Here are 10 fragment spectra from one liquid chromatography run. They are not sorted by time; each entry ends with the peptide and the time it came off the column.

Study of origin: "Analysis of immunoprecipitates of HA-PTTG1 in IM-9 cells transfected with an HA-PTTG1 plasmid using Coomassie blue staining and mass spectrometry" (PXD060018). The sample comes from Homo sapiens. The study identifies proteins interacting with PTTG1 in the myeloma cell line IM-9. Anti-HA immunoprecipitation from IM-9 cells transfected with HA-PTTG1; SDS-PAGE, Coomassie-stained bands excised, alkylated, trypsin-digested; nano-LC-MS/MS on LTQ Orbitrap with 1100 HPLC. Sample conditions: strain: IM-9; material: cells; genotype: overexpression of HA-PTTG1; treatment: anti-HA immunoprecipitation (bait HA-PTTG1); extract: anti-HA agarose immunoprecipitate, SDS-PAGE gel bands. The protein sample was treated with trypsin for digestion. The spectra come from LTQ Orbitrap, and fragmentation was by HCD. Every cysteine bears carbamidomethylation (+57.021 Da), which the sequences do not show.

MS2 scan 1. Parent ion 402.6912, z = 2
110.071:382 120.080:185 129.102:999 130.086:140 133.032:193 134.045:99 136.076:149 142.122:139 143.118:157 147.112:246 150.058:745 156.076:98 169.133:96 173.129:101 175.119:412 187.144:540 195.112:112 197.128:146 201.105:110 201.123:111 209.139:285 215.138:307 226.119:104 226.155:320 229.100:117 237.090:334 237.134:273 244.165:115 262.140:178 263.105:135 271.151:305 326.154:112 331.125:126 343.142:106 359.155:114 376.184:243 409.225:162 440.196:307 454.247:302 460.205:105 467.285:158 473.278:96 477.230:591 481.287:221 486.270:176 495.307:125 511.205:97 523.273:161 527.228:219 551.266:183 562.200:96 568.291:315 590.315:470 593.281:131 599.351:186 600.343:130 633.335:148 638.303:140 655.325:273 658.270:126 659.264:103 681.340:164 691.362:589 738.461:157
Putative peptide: KPPMNSM
Confidence in the match: 90%
Peak annotations: 150.058 (y1), 226.155 (b2), 237.090 (y2), 326.154 (PPM internal), 343.142 (PMN internal), 440.196 (PPMN internal), 454.247 (b4), 527.228 (PPMNS internal), 551.266 (b5-NH3), 562.200 (y5-NH3), 568.291 (b5), 655.325 (b6), 658.270 (y6-H2O)
Retention time: 12.7 min

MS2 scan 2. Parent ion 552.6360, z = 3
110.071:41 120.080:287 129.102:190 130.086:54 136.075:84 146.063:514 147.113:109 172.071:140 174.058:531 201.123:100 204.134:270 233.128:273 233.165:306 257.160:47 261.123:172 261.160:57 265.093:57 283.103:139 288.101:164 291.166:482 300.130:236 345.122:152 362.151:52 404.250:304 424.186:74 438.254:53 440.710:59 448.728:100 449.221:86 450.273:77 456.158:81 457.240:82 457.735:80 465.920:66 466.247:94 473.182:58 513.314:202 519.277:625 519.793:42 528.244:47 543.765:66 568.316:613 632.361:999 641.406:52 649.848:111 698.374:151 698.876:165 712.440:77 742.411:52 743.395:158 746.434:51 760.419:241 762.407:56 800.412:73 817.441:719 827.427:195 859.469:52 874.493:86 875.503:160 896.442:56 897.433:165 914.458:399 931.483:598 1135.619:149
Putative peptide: FLPYPYYAKPAAVR
Confidence in the match: 99%
Peak annotations: 120.080 (imm F), 136.075 (imm Y), 233.165 (a2), 257.160 (y5^2+), 261.160 (b2), 438.254 (y8^2+), 465.920 (y12^3+), 513.314 (y5), 519.793 (y9^2+), 568.316 (y10^2+), 641.406 (y6), 649.848 (y11^2+), 698.374 (y12^2+), 698.876 (y12^2+ isotope), 712.440 (y7), 875.503 (y8), 1135.619 (y10)
Retention time: 54.9 min

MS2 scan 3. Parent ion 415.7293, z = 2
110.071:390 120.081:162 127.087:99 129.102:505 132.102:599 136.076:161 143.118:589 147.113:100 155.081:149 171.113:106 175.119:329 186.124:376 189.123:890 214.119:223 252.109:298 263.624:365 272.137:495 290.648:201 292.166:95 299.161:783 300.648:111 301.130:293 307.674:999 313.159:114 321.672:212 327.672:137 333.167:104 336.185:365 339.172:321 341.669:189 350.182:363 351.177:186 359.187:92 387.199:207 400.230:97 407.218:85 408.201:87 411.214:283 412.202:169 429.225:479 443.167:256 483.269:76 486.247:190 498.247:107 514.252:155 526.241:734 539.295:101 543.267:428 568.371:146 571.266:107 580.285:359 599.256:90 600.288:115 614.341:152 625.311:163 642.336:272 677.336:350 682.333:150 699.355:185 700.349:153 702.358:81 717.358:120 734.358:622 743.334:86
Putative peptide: KYHNVGL
Confidence in the match: 98%
Peak annotations: 110.071 (imm H), 132.102 (y1), 136.076 (imm Y), 171.113 (y2-H2O), 186.124 (NV-CO internal), 189.123 (y2), 214.119 (NV internal), 252.109 (HN internal), 263.624 (b4-NH3^2+), 272.137 (b4^2+), 292.166 (b2), 301.130 (YH internal), 313.159 (b5-NH3^2+), 321.672 (b5^2+), 341.669 (b6-NH3^2+), 350.182 (b6^2+), 351.177 (HNV internal), 407.218 (p-NH3^2+), 408.201 (HNVG internal), 411.214 (b3-H2O), 412.202 (b3-NH3), 429.225 (b3), 526.241 (b4-NH3), 539.295 (y5), 543.267 (b4), 614.341 (a5), 625.311 (b5-NH3), 642.336 (b5), 682.333 (b6-NH3), 699.355 (b6), 702.358 (y6)
Retention time: 13.6 min

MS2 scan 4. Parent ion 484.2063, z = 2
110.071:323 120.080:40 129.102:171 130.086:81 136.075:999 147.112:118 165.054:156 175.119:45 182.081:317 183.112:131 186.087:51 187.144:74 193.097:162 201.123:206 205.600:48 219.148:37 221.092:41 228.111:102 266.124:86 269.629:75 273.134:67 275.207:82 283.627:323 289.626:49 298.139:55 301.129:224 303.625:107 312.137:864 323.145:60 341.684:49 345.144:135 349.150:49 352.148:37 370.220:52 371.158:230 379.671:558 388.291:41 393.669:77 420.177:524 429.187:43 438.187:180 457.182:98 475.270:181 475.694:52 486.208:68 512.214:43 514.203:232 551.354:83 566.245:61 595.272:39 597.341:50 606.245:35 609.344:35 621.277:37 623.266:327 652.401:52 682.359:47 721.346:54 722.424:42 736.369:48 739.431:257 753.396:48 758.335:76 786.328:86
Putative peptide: HYHQGYY
Confidence in the match: 90%
Peak annotations: 110.071 (imm H), 136.075 (imm Y), 182.081 (y1), 186.087 (QG internal), 193.097 (GY-CO internal), 221.092 (GY internal), 266.124 (HQ internal), 273.134 (a2), 283.627 (b4^2+), 301.129 (b2), 303.625 (b5-NH3^2+), 312.137 (b5^2+), 323.145 (HQG internal), 345.144 (y2), 349.150 (QGY internal), 393.669 (b6^2+), 420.177 (b3-H2O), 429.187 (YHQ internal), 438.187 (b3), 475.694 (p-NH3^2+), 486.208 (YHQG internal), 512.214 (y4-H2O), 566.245 (b4), 595.272 (a5), 606.245 (b5-NH3), 623.266 (b5), 758.335 (a6), 786.328 (b6)
Retention time: 11.9 min

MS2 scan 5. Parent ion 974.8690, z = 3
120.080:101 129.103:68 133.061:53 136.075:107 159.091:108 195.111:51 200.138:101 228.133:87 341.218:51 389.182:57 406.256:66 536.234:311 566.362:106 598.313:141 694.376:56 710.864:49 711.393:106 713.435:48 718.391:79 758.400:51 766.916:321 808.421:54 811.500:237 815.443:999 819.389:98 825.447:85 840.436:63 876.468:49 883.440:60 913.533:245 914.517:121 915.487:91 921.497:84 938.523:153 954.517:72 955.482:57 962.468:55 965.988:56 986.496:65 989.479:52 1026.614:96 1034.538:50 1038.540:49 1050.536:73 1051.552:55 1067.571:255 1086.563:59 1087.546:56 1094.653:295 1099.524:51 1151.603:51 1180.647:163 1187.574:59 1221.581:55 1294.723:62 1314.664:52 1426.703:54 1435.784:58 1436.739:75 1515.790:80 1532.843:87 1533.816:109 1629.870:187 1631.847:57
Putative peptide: NIIQELNLEILPPPEDPSVPVALNIGK
Confidence in the match: 90%
Peak annotations: 129.103 (y1-H2O), 195.111 (PP internal), 200.138 (a2), 228.133 (b2), 341.218 (b3), 406.256 (y8^2+), 536.234 (PPPED internal), 598.313 (b5), 694.376 (b6-NH3), 711.393 (b6), 718.391 (y14^2+), 758.400 (y15-NH3^2+), 766.916 (y15^2+), 808.421 (b7-NH3), 811.500 (y8), 815.443 (y16^2+), 825.447 (b7), 921.497 (b8-NH3), 938.523 (b8), 1050.536 (b9-NH3), 1067.571 (b9), 1094.653 (y11), 1180.647 (b10), 1435.784 (y14), 1515.790 (y15-NH3), 1532.843 (y15), 1629.870 (y16)
Retention time: 124.5 min

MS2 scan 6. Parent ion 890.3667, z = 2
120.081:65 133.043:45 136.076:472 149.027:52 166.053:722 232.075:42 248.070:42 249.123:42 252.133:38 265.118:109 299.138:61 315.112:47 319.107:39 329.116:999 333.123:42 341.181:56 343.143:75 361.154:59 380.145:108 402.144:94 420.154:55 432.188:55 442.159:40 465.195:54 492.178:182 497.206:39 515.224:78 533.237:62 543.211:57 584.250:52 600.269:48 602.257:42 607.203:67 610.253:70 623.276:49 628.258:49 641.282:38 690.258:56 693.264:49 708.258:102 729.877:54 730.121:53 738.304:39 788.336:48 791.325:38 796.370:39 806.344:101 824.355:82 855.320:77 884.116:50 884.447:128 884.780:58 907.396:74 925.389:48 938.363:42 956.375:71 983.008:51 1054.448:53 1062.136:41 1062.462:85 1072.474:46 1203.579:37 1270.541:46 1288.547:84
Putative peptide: LSCATSGFTFTDYYM(+15.99)
Confidence in the match: 99%
Peak annotations: 120.081 (imm F), 133.043 (imm C(cam)), 136.076 (imm Y), 166.053 (y1), 232.075 (CA internal), 248.070 (SC internal), 249.123 (FT internal), 265.118 (y2-CH4SO), 315.112 (CAT-H2O internal), 319.107 (SCA internal), 329.116 (y2), 333.123 (CAT internal), 343.143 (b3-H2O), 361.154 (b3), 380.145 (TDY internal), 420.154 (SCAT internal), 432.188 (b4), 442.159 (DYY internal), 465.195 (TFTD internal), 492.178 (y3), 515.224 (b5-H2O), 533.237 (b5), 543.211 (y4-CH4SO), 602.257 (b6-H2O), 607.203 (y4), 708.258 (y5), 791.325 (y6-CH4SO), 806.344 (b8-H2O), 824.355 (b8), 855.320 (y6), 907.396 (b9-H2O), 938.363 (y7-H2O), 956.375 (y7), 1054.448 (b10-H2O), 1072.474 (b10), 1270.541 (b12-H2O), 1288.547 (b12)
Retention time: 92.1 min

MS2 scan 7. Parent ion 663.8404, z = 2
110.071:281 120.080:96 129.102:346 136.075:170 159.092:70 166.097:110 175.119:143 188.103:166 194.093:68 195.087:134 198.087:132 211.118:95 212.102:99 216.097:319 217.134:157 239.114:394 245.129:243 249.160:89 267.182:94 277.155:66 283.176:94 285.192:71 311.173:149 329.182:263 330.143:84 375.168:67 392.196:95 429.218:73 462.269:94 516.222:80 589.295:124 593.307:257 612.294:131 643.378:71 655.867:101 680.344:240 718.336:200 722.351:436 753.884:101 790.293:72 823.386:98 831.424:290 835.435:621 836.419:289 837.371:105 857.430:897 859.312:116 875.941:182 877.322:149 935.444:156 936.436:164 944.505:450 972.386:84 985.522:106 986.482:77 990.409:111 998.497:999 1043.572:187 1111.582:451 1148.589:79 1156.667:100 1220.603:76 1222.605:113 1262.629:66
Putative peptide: NTLYLQ(+0.98)MSSLR
Confidence in the match: 99%
Peak annotations: 136.075 (imm Y), 175.119 (y1), 188.103 (a2), 198.087 (b2-H2O), 216.097 (b2), 311.173 (b3-H2O), 329.182 (b3), 462.269 (y4), 593.307 (y5), 722.351 (y6), 835.435 (y7), 998.497 (y8), 1111.582 (y9)
Retention time: 72.9 min

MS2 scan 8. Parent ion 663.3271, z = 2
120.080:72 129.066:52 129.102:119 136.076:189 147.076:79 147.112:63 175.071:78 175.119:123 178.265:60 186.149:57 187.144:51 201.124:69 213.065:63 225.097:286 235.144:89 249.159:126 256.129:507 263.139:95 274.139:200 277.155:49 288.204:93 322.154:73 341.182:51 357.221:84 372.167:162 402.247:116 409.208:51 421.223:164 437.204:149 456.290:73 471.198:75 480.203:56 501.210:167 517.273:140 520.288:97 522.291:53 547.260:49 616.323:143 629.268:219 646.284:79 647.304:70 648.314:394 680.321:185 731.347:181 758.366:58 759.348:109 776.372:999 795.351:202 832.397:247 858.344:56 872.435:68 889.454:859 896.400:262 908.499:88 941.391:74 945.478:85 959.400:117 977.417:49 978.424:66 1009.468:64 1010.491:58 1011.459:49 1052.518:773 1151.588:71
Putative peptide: SSVYLQMN(+0.98)NLR
Confidence in the match: 90%
Close rivals: SSVYLQMNN(+0.98)LR - 5%
Peak annotations (first sequence): 136.076 (imm Y), 147.076 (a2), 175.071 (b2), 175.119 (y1), 235.144 (VY-CO internal), 249.159 (YL-CO internal), 256.129 (b3-H2O), 263.139 (VY internal), 274.139 (b3), 277.155 (YL internal), 288.204 (y2), 402.247 (y3), 409.208 (a4), 437.204 (b4), 517.273 (y4), 648.314 (y5), 759.348 (y6-NH3), 776.372 (y6), 872.435 (y7-NH3), 889.454 (y7), 1052.518 (y8), 1151.588 (y9)
Retention time: 55.9 min

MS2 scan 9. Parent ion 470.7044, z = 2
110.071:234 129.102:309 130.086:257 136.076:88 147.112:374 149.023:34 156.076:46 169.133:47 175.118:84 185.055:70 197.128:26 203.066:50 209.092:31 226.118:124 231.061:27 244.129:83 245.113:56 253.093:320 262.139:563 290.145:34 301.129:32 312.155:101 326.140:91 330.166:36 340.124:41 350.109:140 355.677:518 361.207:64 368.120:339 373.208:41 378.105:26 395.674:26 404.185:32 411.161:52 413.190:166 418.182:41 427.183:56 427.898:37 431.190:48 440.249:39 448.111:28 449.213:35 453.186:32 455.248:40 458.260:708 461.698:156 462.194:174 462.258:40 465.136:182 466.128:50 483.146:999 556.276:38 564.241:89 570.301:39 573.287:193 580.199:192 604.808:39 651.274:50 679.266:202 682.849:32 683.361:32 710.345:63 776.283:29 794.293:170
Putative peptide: DDHDPVDK
Confidence in the match: 99%
Peak annotations: 110.071 (imm H), 129.102 (y1-H2O), 130.086 (y1-NH3), 147.112 (y1), 169.133 (PV-CO internal), 197.128 (PV internal), 203.066 (a2), 231.061 (b2), 244.129 (y2-H2O), 245.113 (y2-NH3), 253.093 (DH internal), 262.139 (y2), 312.155 (DPV internal), 340.124 (a3), 350.109 (b3-H2O), 355.677 (y6^2+), 361.207 (y3), 368.120 (b3), 404.185 (y7-H2O^2+), 413.190 (y7^2+), 427.183 (DPVD internal), 440.249 (y4-H2O), 449.213 (HDPV internal), 458.260 (y4), 461.698 (p-H2O^2+), 462.194 (p-NH3^2+), 465.136 (b4-H2O), 483.146 (b4), 573.287 (y5), 580.199 (b5), 651.274 (a6), 679.266 (b6), 710.345 (y6), 776.283 (b7-H2O), 794.293 (b7)
Retention time: 9.9 min

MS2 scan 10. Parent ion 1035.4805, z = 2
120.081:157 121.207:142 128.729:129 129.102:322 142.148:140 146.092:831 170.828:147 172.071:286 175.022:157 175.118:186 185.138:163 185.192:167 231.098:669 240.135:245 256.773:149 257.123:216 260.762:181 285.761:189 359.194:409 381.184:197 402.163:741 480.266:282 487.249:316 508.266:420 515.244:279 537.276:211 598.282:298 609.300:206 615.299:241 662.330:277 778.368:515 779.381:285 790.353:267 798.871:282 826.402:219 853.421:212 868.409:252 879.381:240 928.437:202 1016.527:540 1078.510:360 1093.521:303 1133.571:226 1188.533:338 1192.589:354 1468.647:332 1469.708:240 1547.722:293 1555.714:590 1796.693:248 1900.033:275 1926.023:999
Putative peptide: ASQDISNYLNWYQQKPD
Confidence in the match: 99%
Peak annotations: 231.098 (y2), 359.194 (y3), 402.163 (b4), 487.249 (y4), 515.244 (b5), 598.282 (y5-NH3), 615.299 (y5), 778.368 (y6), 826.402 (y13-NH3^2+), 879.381 (b8), 1078.510 (y8), 1555.714 (y12)
Retention time: 85.1 min